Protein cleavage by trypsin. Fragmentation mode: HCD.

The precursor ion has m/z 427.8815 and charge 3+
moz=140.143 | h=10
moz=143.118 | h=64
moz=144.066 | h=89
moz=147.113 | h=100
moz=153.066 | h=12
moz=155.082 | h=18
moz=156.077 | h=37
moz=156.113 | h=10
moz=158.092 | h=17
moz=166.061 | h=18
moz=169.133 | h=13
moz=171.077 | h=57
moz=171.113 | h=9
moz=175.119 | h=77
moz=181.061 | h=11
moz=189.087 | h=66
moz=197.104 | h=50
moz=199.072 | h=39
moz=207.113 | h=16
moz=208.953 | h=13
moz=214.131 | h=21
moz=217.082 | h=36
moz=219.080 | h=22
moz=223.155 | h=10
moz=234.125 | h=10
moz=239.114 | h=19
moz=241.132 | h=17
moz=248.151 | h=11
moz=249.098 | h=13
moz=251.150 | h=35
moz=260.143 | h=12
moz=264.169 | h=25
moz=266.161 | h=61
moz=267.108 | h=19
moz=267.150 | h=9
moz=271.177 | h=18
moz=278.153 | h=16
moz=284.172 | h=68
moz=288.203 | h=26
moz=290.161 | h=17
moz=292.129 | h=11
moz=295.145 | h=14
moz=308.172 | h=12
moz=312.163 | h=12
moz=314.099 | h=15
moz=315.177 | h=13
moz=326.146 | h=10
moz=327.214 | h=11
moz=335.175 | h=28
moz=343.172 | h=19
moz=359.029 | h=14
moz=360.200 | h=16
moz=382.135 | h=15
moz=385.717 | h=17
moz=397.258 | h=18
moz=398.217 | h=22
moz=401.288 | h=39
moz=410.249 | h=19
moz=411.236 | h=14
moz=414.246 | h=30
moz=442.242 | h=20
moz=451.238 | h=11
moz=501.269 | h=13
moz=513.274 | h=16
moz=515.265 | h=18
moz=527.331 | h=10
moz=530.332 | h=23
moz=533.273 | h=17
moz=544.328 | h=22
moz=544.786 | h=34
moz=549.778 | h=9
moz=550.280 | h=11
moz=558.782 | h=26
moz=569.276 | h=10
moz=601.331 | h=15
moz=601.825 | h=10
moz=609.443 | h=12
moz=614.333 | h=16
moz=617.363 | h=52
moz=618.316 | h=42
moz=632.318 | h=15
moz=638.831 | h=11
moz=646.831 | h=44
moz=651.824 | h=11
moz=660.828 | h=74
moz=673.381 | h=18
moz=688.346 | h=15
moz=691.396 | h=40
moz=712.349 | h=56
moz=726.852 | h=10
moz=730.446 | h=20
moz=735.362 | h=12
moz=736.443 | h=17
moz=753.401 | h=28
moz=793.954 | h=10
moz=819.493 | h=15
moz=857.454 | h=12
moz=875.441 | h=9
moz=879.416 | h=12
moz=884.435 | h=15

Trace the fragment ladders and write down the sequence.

The precursor ion (m/z 427.8815, charge 3+) has a neutral mass of 1280.623 Da.

The y series goes from the C-terminus, and its starting value is water plus a proton (19.018):
y1 147.113: +128.095 = K
y2 284.172: +137.059 = H
y3 397.258: +113.086 = L/I
y4 544.328: +147.070 = F
y5 691.396: +147.068 = F
y6 819.493: +128.097 = K
MH+ minus the last y ion: 462.14 = residues not identified by this step

These singly charged ions give only part of the sequence: [gap 462.14]KFFLHK. Each L may be isoleucine.

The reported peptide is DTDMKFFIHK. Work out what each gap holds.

- DTDM: calculated 462.142, observed 462.14
The whole peptide comes to 1280.622 Da, against 1280.623 measured.

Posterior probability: 99%
Fragment matches:
m/z 147.113: y1
m/z 189.087: a2
m/z 199.072: b2-H2O
m/z 217.082: b2
m/z 266.161: y2-H2O
m/z 267.150: y2-NH3
m/z 284.172: y2
m/z 314.099: b3-H2O
m/z 397.258: y3
m/z 410.249: y6++
m/z 533.273: y8++
m/z 544.328: y4
m/z 691.396: y5
m/z 819.493: y6